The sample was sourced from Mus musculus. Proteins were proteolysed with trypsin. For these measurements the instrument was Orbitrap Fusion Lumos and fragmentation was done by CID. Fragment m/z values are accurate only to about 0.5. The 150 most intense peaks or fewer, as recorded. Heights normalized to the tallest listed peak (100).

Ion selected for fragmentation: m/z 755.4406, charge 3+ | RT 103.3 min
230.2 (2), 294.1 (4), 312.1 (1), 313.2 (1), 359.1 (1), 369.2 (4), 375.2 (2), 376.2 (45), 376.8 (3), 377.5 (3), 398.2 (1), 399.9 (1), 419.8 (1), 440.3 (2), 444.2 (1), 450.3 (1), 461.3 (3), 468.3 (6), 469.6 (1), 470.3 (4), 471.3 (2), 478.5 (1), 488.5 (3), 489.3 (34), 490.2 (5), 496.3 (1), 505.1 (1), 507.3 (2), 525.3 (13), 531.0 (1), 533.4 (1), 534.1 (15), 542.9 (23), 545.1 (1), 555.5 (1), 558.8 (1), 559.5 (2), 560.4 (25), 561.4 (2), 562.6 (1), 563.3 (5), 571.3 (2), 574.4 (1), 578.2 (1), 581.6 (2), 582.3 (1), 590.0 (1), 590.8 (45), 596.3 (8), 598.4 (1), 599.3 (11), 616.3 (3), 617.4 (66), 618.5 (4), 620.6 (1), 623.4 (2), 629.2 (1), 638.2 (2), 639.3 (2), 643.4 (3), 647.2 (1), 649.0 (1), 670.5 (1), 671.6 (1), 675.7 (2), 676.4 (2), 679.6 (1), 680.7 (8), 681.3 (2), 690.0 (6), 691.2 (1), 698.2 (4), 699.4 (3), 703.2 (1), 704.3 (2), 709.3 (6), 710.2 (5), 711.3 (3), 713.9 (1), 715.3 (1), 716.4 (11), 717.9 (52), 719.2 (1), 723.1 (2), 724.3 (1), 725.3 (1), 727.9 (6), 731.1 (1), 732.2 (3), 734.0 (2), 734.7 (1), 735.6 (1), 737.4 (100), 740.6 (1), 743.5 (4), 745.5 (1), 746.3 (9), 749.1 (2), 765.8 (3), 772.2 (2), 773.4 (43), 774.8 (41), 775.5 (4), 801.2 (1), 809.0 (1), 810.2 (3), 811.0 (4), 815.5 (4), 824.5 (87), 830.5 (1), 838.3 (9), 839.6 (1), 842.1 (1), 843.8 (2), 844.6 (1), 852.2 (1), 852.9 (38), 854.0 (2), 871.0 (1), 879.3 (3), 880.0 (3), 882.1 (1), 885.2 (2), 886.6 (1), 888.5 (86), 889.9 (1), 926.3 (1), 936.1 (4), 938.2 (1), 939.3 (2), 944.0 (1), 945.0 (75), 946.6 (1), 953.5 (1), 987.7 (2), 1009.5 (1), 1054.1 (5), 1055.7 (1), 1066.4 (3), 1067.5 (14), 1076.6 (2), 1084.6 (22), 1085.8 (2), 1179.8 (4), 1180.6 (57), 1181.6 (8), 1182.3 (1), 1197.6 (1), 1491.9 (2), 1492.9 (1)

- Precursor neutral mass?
  Computed: 2263.300 Da. Method: (m/z − 1.00728) × 3.

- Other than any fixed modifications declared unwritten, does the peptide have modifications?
  Reportable modification: yes; a TMT 6/10/11-plex tag on the N-terminus, oxidation on M1 and a TMT 6/10/11-plex tag on K17.

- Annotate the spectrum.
  y1 +K(tmt) 376.2, y2 +L 489.3, y3 +A 560.4, y4 +G 617.4, y5 +V 716.4, y6 +G 773.4, y9 +PTL 1084.6, y9^2+ 542.9, b3 +(tmt)-M(ox)SV 563.3, b5 +FQ 838.3, b7 +TQ 1067.5, b8 +L 1180.6, b8^2+ 590.8, b10^2+ +PT 690.0, b11 +L 1491.9, b11^2+ 746.3, b12^2+ +G 774.8, b13^2+ +V 824.5, b14^2+ +G 852.9, b15^2+ +A 888.5, y10-18 1179.8, b10-18^2+ 680.7, b11-18^2+ 737.4, b13-18^2+ 815.5, y9-18^2+ or b7^2+ 534.1, y10^2+ or y4-18 599.3, b16^2+ or y16^2+ 945.0, y2 isotope 490.2, y3 isotope 561.4, y4 isotope 618.5, y9 isotope 1085.8, b8 isotope 1181.6, b11 isotope 1492.9

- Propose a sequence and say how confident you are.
  (tmt)-M(ox)SVFQTQLPTLGVGALK(tmt) (99%)

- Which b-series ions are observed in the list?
  b3, b5, b7, b8, b10, b11, b12, b13, b14 and b15.

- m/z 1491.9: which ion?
  That's b11 at m/z 1491.9, in other words the first 11 residues (MSVFQTQLPTL), charge 1+.